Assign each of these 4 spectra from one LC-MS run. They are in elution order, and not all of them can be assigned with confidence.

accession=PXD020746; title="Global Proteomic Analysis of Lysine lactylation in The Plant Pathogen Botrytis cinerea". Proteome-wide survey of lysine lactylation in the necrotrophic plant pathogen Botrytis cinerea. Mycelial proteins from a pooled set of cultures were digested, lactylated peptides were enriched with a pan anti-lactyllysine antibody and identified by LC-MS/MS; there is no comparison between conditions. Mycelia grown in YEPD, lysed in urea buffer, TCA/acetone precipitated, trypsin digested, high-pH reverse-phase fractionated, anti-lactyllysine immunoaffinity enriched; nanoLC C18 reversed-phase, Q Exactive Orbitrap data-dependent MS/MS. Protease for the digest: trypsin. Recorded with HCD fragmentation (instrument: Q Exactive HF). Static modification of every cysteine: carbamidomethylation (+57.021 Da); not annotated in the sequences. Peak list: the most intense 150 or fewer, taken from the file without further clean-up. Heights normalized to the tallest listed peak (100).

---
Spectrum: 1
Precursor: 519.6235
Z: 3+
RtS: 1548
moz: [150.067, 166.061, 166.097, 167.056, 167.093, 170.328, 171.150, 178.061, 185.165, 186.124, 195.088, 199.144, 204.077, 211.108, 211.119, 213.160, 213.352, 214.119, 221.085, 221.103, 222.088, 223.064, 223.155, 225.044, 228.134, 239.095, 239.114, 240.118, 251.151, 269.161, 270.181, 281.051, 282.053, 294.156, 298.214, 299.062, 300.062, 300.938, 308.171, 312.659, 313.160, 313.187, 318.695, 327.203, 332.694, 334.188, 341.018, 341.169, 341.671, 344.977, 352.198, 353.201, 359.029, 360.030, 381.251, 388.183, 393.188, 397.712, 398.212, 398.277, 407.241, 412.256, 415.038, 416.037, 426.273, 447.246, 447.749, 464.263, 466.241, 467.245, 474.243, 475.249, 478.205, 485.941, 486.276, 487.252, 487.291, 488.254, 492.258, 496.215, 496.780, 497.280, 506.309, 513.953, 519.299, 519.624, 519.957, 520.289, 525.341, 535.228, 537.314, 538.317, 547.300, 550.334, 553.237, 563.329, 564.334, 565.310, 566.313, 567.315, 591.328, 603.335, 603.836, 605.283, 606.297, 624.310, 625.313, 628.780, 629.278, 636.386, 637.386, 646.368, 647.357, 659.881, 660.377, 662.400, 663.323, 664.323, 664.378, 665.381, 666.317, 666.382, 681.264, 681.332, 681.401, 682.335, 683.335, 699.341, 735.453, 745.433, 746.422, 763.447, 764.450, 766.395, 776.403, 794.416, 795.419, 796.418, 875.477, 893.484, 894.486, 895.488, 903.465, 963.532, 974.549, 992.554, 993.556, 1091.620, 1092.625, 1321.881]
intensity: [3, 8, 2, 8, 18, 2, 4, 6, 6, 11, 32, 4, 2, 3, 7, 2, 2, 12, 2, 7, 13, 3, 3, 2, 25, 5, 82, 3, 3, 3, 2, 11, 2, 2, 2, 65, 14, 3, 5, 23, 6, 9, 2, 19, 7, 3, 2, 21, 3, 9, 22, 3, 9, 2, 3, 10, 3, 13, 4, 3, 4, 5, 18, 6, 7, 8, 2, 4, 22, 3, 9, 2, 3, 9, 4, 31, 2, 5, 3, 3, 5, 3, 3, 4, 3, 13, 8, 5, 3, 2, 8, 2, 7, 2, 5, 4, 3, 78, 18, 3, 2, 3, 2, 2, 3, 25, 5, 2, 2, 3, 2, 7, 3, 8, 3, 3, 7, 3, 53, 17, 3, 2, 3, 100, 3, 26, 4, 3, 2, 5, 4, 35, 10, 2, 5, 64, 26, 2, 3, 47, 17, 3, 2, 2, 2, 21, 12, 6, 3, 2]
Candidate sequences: {"THINVVVIGHVD[Dehydrated]SGK": "70%", "THINVVVIGHVDS[Dehydrated]GK": "15%"}
Matched peaks (first sequence): 681.332 = y_7 | 239.114 = b_2 | 565.310 = b_5 | 794.416 = y_8 | 664.378 = b_6 | 893.484 = y_9 | 763.447 = b_7 | 195.088 = internal GH | 487.252 = y_5 | 682.335 = y_7 isotope | 795.419 = y_8 isotope | 624.310 = y_6 | 228.134 = internal IN | 312.659 = y_6++ | 352.198 = b_3 | 466.241 = b_4 | 992.554 = y_10 | 341.169 = y_7++ | 327.203 = internal INV | 566.313 = b_5 isotope | 167.093 = internal GH-CO | 894.486 = y_9 isotope | 665.381 = b_6 isotope | 397.712 = y_8++ | 519.624 = p+++ | 214.119 = internal NV | 993.556 = y_10 isotope | 186.124 = y_2-H2O | 764.450 = b_7 isotope | 388.183 = y_4 | 313.187 = internal NVV | 485.941 = y_14+++ | 519.957 = p+++ isotope | 537.314 = y_11-H2O++ | 659.881 = y_13++ | 447.246 = y_9++ | 663.323 = y_7-H2O | 426.273 = internal INVV | 221.103 = b_2-H2O | 332.694 = b_6++ | 211.119 = a_2 | 646.368 = b_6-H2O | 547.300 = b_5-H2O | 185.165 = internal VI-CO | 313.160 = y_6++ isotope | 1091.620 = y_11 | 745.433 = b_7-H2O | 625.313 = y_6 isotope | 488.254 = y_5 isotope | 308.171 = internal IGH | 520.289 = p+++ 2nd isotope | 496.780 = y_10++ | 776.403 = y_8-H2O | 412.256 = internal NVVV | 464.263 = internal HINV | 486.276 = y_14+++ isotope | 407.241 = internal VIGH | 171.150 = internal VV-CO | 683.335 = y_7 2nd isotope | 199.144 = internal VV | 513.953 = p-NH3+++ | 746.422 = b_7-NH3 | 398.212 = y_8++ isotope | 660.377 = y_13++ isotope | 875.477 = y_9-H2O | 341.671 = y_7++ isotope | 497.280 = y_10++ isotope | 647.357 = b_6-NH3 | 467.245 = b_4 isotope | 636.386 = a_6 | 240.118 = b_2 isotope | 606.297 = y_6-H2O | 251.151 = internal HI | 334.188 = b_3-H2O | 603.335 = y_12++ | 353.201 = b_3 isotope | 895.488 = y_9 2nd isotope | 223.155 = internal HI-CO | 664.323 = y_7-H2O isotope | 1092.625 = y_11 isotope | 567.315 = b_5 2nd isotope | 637.386 = a_6 isotope | 298.214 = internal VVV | 796.418 = y_8 2nd isotope | 974.549 = y_10-H2O | 294.156 = internal GHV | 447.749 = y_9++ isotope | 270.181 = internal VIG | 735.453 = a_7 | 213.160 = internal VI | 666.382 = b_6 2nd isotope | 603.836 = y_12++ isotope

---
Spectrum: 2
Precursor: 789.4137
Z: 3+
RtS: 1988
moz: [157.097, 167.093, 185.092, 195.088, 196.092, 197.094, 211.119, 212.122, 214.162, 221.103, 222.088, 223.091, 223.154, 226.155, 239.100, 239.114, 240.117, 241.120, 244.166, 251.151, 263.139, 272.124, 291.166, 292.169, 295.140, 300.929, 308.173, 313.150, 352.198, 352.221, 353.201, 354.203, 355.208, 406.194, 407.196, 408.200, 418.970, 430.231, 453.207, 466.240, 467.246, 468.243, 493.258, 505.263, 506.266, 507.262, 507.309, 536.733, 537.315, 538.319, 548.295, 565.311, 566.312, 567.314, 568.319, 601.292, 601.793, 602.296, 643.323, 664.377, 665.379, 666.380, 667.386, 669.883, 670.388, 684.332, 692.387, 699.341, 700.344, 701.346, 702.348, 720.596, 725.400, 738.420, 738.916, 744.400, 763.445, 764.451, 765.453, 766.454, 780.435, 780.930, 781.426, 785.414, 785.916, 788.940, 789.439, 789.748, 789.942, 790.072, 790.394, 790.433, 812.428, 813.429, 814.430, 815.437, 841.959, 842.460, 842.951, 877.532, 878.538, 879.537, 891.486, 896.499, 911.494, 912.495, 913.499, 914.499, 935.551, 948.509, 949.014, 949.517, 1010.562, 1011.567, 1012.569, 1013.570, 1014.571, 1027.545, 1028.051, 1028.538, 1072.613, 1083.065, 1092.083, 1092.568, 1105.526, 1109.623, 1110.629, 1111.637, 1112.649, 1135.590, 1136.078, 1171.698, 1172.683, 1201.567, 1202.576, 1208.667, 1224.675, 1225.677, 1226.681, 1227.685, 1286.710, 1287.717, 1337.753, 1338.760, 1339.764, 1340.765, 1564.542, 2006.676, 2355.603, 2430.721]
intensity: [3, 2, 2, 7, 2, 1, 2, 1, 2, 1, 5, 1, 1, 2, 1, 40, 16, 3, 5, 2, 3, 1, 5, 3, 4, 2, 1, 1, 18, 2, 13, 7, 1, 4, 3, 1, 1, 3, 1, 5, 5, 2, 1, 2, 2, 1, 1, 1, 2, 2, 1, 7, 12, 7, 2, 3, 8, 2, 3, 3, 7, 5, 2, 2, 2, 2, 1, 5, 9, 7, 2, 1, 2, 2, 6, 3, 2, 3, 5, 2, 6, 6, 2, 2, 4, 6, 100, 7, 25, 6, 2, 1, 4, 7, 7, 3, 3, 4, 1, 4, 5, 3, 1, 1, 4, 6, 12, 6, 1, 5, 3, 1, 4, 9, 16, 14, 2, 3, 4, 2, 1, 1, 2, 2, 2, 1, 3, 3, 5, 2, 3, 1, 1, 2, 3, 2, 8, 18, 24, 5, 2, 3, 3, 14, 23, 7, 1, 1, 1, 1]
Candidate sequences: {"M[Oxidation]GK[hydroxyisobutyryl]EDKTHINVVVIGHVDSGK isolated at M+1": "20%", "M[Oxidation]GKEDK[hydroxyisobutyryl]THINVVVIGHVDSGK isolated at M+1": "10%", "M[Oxidation]GK[hydroxyisobutyryl]EDKTHIN[Deamidated]VVVIGHVDSGK": "10%"}
Matched peaks (first sequence): 1011.567 = y_10 isotope | 700.344 = y_7 isotope | 701.346 = y_7 2nd isotope | 195.088 = y_4-NH3++ | 813.429 = y_8 isotope | 814.430 = y_8 2nd isotope | 912.495 = y_9 isotope | 291.166 = y_3 | 699.341 = y_7 | 1010.562 = y_10 | 406.194 = y_4 | 911.494 = y_9 | 812.428 = y_8 | 815.437 = y_8 3rd isotope | 1111.637 = y_11 2nd isotope | 1110.629 = y_11 isotope | 702.348 = y_7 3rd isotope | 506.266 = y_5 isotope | 505.263 = y_5 | 1109.623 = y_11 | 313.150 = y_6-NH3++

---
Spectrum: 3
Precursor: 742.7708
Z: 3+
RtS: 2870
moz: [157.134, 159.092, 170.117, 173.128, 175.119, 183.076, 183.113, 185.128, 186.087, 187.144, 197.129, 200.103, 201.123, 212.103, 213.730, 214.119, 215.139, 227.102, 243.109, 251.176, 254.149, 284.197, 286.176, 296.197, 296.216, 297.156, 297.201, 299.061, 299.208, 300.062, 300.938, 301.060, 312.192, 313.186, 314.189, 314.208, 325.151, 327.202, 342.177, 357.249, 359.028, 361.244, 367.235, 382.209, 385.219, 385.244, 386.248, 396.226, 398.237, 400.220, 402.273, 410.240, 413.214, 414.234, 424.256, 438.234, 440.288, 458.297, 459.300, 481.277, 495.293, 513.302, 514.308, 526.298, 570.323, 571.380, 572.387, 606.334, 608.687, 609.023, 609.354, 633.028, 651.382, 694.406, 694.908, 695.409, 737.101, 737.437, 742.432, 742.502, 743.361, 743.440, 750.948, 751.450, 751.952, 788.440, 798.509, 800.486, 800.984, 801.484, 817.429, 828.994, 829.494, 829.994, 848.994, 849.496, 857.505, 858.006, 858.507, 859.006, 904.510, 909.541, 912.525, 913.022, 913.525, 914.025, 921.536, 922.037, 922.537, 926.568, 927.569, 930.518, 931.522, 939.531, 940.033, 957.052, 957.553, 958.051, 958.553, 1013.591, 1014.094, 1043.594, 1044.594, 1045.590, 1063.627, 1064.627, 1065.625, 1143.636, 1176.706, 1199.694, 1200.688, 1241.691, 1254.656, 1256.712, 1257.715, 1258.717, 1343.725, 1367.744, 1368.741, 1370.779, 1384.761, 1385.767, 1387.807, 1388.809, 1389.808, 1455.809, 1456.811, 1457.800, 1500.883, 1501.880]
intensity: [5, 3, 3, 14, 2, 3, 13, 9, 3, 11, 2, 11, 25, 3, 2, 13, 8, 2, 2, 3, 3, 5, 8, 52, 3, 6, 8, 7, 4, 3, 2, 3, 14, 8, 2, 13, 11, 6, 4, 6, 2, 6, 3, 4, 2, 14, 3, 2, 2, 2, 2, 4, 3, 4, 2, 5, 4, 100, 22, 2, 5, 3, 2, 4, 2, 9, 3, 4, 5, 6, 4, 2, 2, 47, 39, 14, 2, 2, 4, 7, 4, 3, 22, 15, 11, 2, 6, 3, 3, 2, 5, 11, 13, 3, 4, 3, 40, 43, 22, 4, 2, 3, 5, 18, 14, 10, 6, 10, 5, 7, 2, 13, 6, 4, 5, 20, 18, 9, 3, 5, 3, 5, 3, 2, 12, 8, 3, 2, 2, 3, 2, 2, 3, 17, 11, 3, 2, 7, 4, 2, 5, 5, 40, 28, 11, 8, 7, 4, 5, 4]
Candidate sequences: {"VTIAQGGVLPNIHQNLLPK[hydroxyisobutyryl]K": "80%", "VTIAQGGVLPNIHQNLLPKK[hydroxyisobutyryl]": "10%"}
Matched peaks (first sequence): 458.297 = y_3 | 296.197 = b_3-H2O | 694.406 = y_11++ | 858.006 = y_15++ isotope | 857.505 = y_15++ | 1387.807 = y_11 | 694.908 = y_11++ isotope | 1388.809 = y_11 isotope | 201.123 = b_2 | 750.948 = y_12++ | 459.300 = y_3 isotope | 858.507 = y_15++ 2nd isotope | 957.052 = y_17++ | 913.022 = y_16-NH3++ | 957.553 = y_17++ isotope | 751.450 = y_12++ isotope | 913.525 = y_16-NH3++ isotope | 385.244 = b_4 | 312.192 = internal PK[hydroxyisobutyryl] | 173.128 = a_2 | 695.409 = y_11++ 2nd isotope | 314.208 = b_3 | 214.119 = internal GGV | 829.494 = y_14++ isotope | 183.113 = b_2-H2O | 1063.627 = y_8 | 200.103 = internal AQ | 1389.808 = y_11 2nd isotope | 187.144 = internal TI-CO | 828.994 = y_14++ | 751.952 = y_12++ 2nd isotope | 922.037 = y_16++ isotope | 914.025 = y_16-NH3++ 2nd isotope | 185.128 = internal IA | 571.380 = y_4 | 958.051 = y_17++ 2nd isotope | 1064.627 = y_8 isotope | 286.176 = internal TIA | 297.201 = b_3-H2O isotope | 313.186 = internal IAQ | 215.139 = internal TI | 926.568 = y_7 | 327.202 = internal GGVL | 921.536 = y_16++ | 357.249 = a_4 | 361.244 = y_2 | 798.509 = y_6 | 922.537 = y_16++ 2nd isotope | 1013.591 = y_18++ | 495.293 = b_5-H2O | 284.197 = internal PK[hydroxyisobutyryl]-CO | 1500.883 = y_12 | 157.134 = internal IA-CO | 342.177 = internal QGGV | 440.288 = y_3-H2O | 414.234 = internal TIAQ | 859.006 = y_15++ 3rd isotope | 848.994 = y_15-NH3++ | 1501.880 = y_12 isotope | 212.103 = internal PN | 958.553 = y_17++ 3rd isotope | 800.984 = y_13++ isotope | 1065.625 = y_8 2nd isotope | 367.235 = b_4-H2O | 800.486 = y_13++ | 829.994 = y_14++ 2nd isotope | 1014.094 = y_18++ isotope | 849.496 = y_15-NH3++ isotope | 386.248 = b_4 isotope | 572.387 = y_4 isotope | 909.541 = y_7-NH3 | 513.302 = b_5 | 186.087 = internal QG | 197.129 = internal TI-H2O | 1176.706 = y_9 | 570.323 = b_6 | 424.256 = internal VLPN | 314.189 = internal IAQ isotope | 1370.779 = y_11-NH3 | 927.569 = y_7 isotope | 801.484 = y_13++ 2nd isotope | 243.109 = internal QN

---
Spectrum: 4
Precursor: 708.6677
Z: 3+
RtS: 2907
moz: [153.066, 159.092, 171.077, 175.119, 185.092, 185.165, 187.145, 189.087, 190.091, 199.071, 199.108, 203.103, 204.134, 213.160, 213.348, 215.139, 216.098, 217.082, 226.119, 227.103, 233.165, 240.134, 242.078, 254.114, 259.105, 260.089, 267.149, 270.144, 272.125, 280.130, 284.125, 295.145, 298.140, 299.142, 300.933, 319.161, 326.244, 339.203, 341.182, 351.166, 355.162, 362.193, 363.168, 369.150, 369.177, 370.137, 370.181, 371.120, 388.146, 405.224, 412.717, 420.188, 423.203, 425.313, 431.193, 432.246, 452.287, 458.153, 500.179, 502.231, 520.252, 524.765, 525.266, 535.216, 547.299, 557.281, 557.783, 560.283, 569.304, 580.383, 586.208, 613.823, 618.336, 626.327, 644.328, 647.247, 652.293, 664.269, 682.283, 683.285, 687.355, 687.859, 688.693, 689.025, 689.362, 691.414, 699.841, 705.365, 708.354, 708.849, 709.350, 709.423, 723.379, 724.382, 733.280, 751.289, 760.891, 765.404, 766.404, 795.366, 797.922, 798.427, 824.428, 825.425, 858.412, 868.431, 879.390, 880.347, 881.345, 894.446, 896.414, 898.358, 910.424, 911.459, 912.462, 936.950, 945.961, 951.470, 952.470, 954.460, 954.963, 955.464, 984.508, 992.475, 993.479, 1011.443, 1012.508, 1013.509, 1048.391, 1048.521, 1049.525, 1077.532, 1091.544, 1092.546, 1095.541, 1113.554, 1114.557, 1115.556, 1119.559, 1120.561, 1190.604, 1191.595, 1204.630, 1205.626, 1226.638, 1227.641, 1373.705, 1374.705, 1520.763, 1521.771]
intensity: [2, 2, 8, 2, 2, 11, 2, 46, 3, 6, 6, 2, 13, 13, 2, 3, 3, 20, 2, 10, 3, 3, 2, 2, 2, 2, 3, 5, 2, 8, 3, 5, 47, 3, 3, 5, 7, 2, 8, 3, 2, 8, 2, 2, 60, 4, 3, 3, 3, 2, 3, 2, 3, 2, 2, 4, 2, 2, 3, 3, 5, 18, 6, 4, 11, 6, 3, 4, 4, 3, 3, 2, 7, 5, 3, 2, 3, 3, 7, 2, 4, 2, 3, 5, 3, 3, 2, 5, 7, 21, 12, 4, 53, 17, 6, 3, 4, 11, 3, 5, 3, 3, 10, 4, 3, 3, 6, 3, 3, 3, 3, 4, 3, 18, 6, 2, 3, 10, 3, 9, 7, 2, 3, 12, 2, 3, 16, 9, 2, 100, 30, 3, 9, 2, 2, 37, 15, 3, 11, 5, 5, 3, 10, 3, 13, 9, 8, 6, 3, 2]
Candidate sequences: {"DTN[Deamidated]GSQFFITTSTPGHLDGK": "85%"}
PTMs: deamidation on N3
Molecular formula: C92H138N24O34
Calculated mass: 2122.9807 Da
Stretches of unproven order: D1-T2, N3-G4, S5-Q6, G19-K20
Matched peaks: 723.379 = y_7 | 189.087 = a_2 | 1113.554 = y_11 | 217.082 = b_2 | 911.459 = y_9 | 724.382 = y_7 isotope | 1012.508 = y_10 | 1114.557 = y_11 isotope | 204.134 = y_2 | 1226.638 = y_12 | 824.428 = y_8 | 1013.509 = y_10 isotope | 1227.641 = y_12 isotope | 954.460 = y_18++ | 1373.705 = y_13 | 362.193 = y_7++ | 954.963 = y_18++ isotope | 1374.705 = y_13 isotope | 199.071 = b_2-H2O | 912.462 = y_9 isotope | 733.280 = b_7-H2O | 557.281 = y_11++ | 520.252 = internal PGHLD | 319.161 = y_3 | 626.327 = y_6 | 705.365 = y_7-H2O | 760.891 = y_14++ | 687.355 = y_13++ | 898.358 = b_8 | 569.304 = y_5 | 825.425 = y_8 isotope | 432.246 = y_4 | 388.146 = internal N[Deamidated]GSQ | 371.120 = b_4-H2O | 868.431 = y_16++ | 880.347 = b_8-H2O | 1520.763 = y_14 | 190.091 = a_2 isotope | 412.717 = y_8++ | 881.345 = b_8-H2O isotope | 1115.556 = y_11 2nd isotope | 423.203 = internal QFF | 1011.443 = b_9 | 586.208 = b_6-H2O | 557.783 = y_11++ isotope | 751.289 = b_7 | 242.078 = internal N[Deamidated]GS-H2O | 458.153 = b_5-H2O | 613.823 = y_12++ | 955.464 = y_18++ 2nd isotope | 405.224 = internal PGHL | 363.168 = internal SQF | 1521.771 = y_14 isotope | 260.089 = internal N[Deamidated]GS | 687.859 = y_13++ isotope | 420.188 = internal GSQF | 1095.541 = y_11-H2O